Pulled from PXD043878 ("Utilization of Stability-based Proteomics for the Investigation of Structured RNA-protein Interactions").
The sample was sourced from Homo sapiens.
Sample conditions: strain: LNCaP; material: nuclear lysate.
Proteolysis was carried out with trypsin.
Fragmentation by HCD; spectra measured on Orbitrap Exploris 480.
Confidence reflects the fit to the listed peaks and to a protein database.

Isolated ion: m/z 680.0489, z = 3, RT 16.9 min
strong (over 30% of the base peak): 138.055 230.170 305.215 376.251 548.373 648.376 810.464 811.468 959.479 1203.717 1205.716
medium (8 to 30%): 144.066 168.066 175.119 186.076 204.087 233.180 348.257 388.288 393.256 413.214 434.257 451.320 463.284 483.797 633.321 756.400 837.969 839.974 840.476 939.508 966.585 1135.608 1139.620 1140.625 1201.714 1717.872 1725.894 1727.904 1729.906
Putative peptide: [TMTpro]-ASGMLSFFRGTAGK[TMTpro]
Chance of being right: 0.60
Ion assignments: 305.22 intact tag; 348.26 a1; 376.25 b1; 451.32 y1; 463.28 b2